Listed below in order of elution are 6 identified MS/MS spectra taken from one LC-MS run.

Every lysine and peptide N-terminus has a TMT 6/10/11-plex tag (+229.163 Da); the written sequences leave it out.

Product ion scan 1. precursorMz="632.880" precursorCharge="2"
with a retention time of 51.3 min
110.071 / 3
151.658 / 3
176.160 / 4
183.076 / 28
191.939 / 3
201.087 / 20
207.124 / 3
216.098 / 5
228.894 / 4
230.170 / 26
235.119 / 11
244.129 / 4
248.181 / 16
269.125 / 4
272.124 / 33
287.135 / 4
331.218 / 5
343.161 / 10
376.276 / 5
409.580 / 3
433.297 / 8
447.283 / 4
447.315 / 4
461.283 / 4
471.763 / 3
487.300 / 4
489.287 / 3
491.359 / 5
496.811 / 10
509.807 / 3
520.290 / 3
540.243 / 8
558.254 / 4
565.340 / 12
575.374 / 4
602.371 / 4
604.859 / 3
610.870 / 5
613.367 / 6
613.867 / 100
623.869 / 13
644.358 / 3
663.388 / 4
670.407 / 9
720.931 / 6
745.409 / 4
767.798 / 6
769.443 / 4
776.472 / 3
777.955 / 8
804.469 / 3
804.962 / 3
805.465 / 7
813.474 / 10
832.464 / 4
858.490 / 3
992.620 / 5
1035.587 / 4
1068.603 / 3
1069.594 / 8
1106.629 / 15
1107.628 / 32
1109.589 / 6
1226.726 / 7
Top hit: TGTLTEGK
ID confidence: very likely
Modifications: only the fixed ones; Explained intensity: 14%; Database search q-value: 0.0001
Assigned peaks: 230.170 -> cleaved tag | 623.869 -> parent-H2O++ | 433.297 -> y2 | 331.218 -> b1 | 376.276 -> y1 | 663.388 -> y4 | 832.464 -> b6 | 602.371 -> b4 | 776.472 -> y5 | 804.469 -> a6 | 489.287 -> b3

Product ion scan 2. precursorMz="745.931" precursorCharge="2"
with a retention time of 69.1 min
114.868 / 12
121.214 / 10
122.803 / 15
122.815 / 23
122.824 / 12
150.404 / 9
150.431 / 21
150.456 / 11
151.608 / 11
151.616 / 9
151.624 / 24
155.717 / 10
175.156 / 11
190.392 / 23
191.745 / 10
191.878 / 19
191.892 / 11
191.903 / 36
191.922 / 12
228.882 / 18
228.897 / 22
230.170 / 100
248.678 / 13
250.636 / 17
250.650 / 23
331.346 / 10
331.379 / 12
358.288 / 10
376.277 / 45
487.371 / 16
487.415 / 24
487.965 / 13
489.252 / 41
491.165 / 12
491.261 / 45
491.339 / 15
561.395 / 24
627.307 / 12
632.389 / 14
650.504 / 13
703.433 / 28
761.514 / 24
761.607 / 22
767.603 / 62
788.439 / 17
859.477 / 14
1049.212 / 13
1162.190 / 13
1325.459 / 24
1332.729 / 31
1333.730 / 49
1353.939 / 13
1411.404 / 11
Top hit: GSDSLVAAANK
ID confidence: very likely
Modifications: only the fixed ones; Explained intensity: 23%; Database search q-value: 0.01
Assigned peaks: 230.170 -> cleaved tag | 376.277 -> y1 | 489.252 -> b3 | 703.433 -> y5 | 788.439 -> b6 | 632.389 -> y4 | 859.477 -> b7

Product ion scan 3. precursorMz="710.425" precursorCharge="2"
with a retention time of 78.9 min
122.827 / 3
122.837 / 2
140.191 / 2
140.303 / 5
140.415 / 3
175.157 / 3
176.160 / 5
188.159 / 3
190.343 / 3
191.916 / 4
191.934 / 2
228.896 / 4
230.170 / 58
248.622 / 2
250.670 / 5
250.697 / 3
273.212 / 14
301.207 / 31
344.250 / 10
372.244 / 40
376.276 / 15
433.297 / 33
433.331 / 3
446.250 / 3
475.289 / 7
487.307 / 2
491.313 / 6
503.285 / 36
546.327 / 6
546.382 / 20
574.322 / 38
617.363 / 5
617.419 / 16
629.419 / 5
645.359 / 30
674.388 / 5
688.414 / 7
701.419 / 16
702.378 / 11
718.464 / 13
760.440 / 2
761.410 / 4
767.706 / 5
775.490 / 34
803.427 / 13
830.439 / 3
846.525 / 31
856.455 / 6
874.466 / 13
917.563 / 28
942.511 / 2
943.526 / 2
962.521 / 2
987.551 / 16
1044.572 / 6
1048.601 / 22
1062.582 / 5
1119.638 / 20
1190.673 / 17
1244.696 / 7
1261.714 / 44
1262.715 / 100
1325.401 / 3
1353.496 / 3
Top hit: AAMAAGTALGK
ID confidence: near certain
Modifications: only the fixed ones; Explained intensity: 68%; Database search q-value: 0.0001
Assigned peaks: 230.170 -> cleaved tag | 372.244 -> b2 | 574.322 -> b4 | 503.285 -> b3 | 775.490 -> y6 | 433.297 -> y2 | 846.525 -> y7 | 301.207 -> b1 | 645.359 -> b5 | 917.563 -> y8 | 1048.601 -> y9 | 1119.638 -> y10 | 546.382 -> y3 | 617.419 -> y4 | 701.419 -> parent-H2O++ | 987.551 -> b9 | 376.276 -> y1 | 273.212 -> a1 | 803.427 -> b7 | 874.466 -> b8 | 718.464 -> y5 | 702.378 -> b6 | 344.250 -> a2 | 475.289 -> a3 | 1044.572 -> b10 | 546.327 -> a4 | 856.455 -> b8-H2O | 674.388 -> a6 | 617.363 -> a5

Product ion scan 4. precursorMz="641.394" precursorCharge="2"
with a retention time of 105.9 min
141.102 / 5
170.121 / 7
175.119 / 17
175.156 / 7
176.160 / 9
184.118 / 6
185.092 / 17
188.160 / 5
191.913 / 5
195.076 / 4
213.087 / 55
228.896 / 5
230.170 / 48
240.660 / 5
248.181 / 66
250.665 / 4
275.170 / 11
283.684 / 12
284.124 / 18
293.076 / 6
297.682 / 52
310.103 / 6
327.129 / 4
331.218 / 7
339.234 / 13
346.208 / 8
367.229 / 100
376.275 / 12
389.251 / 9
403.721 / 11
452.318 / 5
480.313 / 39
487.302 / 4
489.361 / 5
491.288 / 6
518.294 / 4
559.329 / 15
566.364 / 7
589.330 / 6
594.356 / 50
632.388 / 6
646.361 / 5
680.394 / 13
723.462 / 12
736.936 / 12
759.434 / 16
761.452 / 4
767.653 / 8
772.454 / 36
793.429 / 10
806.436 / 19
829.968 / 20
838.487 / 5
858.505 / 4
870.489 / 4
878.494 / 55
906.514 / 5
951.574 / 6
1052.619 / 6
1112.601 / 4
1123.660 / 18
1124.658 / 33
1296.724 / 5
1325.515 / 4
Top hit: TIDSFIK
ID confidence: very likely
Modifications: only the fixed ones; Explained intensity: 14%; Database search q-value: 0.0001
Assigned peaks: 230.170 -> cleaved tag | 559.329 -> b3 | 376.275 -> y1 | 723.462 -> y4 | 793.429 -> b5 | 331.218 -> b1 | 632.388 -> parent-H2O++ | 951.574 -> y6 | 838.487 -> y5 | 489.361 -> y2 | 646.361 -> b4 | 906.514 -> b6

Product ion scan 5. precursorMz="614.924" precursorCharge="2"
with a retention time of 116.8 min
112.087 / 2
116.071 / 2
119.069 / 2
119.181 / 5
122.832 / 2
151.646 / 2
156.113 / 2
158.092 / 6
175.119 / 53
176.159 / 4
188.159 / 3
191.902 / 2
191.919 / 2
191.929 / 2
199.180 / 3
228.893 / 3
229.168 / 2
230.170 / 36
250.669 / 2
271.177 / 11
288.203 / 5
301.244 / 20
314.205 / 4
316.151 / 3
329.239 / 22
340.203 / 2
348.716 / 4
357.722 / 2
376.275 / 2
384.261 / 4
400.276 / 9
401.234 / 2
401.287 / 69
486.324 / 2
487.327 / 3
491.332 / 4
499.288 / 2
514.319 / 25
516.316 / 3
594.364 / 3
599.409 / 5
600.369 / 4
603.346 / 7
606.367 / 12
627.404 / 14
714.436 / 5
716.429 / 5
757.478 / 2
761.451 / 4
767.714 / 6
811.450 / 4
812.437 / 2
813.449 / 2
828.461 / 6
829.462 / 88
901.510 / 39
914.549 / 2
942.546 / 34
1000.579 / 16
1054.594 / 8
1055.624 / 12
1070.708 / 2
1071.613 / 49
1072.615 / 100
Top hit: NGILLLK
ID confidence: very likely
Modifications: only the fixed ones; Explained intensity: 11%; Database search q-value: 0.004
Assigned peaks: 230.170 -> cleaved tag | 514.319 -> b3 | 627.404 -> b4 | 599.409 -> a4 | 401.234 -> b2 | 486.324 -> a3 | 376.275 -> y1
Likely also present: VANISDLIR (2+), giving 175.119 -> y1 | 288.203 -> y2 | 400.276 -> b2 | 401.287 -> y3 | 516.316 -> y4 | 603.346 -> y5 | 714.436 -> b5 | 716.429 -> y6 | 829.462 -> b6 | 901.510 -> y8 | 942.546 -> b7 | 1055.624 -> b8

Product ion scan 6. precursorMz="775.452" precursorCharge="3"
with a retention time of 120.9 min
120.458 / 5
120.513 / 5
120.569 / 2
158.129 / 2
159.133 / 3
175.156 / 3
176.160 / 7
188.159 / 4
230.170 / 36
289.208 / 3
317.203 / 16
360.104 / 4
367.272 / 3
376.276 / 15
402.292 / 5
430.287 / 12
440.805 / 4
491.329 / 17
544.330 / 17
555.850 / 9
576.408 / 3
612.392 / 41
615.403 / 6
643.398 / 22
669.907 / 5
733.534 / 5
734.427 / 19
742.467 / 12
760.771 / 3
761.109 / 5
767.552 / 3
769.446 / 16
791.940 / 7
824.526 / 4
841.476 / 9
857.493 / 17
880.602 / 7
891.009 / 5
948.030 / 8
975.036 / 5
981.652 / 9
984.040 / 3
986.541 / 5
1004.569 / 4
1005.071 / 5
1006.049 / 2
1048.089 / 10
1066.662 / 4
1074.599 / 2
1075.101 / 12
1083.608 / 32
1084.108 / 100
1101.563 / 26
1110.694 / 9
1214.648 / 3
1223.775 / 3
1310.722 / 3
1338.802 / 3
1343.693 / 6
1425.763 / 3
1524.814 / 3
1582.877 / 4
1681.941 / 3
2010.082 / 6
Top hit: SINVVDEDIETFKK
ID confidence: near certain
Modifications: only the fixed ones; Explained intensity: 64%; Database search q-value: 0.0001
Assigned peaks: 612.392 -> y6++ | 230.170 -> cleaved tag | 1101.563 -> b8 | 643.398 -> b4 | 734.427 -> y8++ | 491.329 -> y4++ | 857.493 -> b6 | 544.330 -> b3 | 769.446 -> parent-H2O+++ | 317.203 -> b1 | 376.276 -> y1 | 742.467 -> b5 | 430.287 -> b2 | 841.476 -> y10++ | 981.652 -> y4 | 1110.694 -> y5 | 555.850 -> y5++ | 948.030 -> y12++ | 791.940 -> y9++ | 880.602 -> y3 | 1343.693 -> b10 | 615.403 -> a4 | 733.534 -> y2 | 891.009 -> y11++ | 1005.071 -> y13++ M+1 | 669.907 -> y7++ | 986.541 -> b7 | 975.036 -> b13++ | 402.292 -> a2 | 1582.877 -> y9 | 440.805 -> y3++ | 1004.569 -> y13++ | 360.104 -> internal-DED | 289.208 -> a1 | 1223.775 -> y6 | 367.272 -> y2++ | 1338.802 -> y7 | 1214.648 -> b9 | 1681.941 -> y10

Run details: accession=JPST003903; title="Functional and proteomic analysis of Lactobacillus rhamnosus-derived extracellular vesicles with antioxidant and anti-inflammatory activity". Source species: Lacticaseibacillus rhamnosus. The study compares the proteomes of naturally secreted extracellular vesicles (EVs) and artificially generated cell-derived vesicles (CDVs) from a water kefir isolate of Lactobacillus rhamnosus. The vesicle types were also compared in antioxidant and anti-inflammatory cell assays. Six samples were TMT 6-plex labelled and pooled into one LC-MS/MS run. Vesicles lysed in 8 M urea, reduced with DTT, alkylated with iodoacetamide, trypsin digested, C18 desalted, TMT 6-plex labelled and pooled; nano-LC on PepMap C18 50 cm, 180 min gradient, Orbitrap Exploris 480. Recorded for this sample: strain: BS-Pro-8 (KCTC 15876BP); material: bacterial vesicles (extracellular vesicles and cell-derived vesicles, pooled); method: TMT 6-plex, nano-LC C18, Orbitrap Exploris 480; tmt channels: extracellular vesicles and cell-derived vesicles. Proteins were proteolysed with trypsin. These are HCD spectra.